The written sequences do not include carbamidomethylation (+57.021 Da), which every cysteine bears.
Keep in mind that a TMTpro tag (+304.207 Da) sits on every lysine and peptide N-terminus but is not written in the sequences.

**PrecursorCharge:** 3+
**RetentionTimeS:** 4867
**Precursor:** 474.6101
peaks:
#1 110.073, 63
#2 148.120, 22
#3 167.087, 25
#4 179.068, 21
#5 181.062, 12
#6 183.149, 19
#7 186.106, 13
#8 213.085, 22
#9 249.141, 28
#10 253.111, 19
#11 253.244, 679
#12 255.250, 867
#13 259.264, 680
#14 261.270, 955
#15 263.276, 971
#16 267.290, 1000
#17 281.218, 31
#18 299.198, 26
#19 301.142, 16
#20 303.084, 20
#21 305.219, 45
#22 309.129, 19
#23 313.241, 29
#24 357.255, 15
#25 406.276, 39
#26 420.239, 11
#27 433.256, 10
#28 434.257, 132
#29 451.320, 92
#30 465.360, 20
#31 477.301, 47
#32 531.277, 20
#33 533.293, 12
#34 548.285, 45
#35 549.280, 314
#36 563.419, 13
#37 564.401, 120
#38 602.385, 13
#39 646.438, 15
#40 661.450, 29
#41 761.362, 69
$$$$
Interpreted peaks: b(1) 434.257, y(1) 451.320, b(2)-H2O 531.277, b(2) 549.280, y(2) 564.401, y(3) 661.450, b(4) 761.362
Best hit: EDPDPLK - strong
Elemental formula: C51[13C]14H106N10[15N]4O20 | Precursor error: +1.8 ppm | Intensity explained: 12% | From protein: Aspartate aminotransferase (Got1, G3GZZ0) | Taxon: Cricetulus griseus | Order not shown by the fragments: P3-D4

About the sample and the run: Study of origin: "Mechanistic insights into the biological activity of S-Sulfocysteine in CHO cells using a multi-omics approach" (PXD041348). The specimen is from Cricetulus griseus. Conditions of this sample: run type: fraction series; strain: CHO-K1 GS; material: cells; extract: tryptic peptides, high pH reversed-phase fraction; fraction: fraction 1. The proteins underwent trypsin digestion. Run on timsTOF Pro.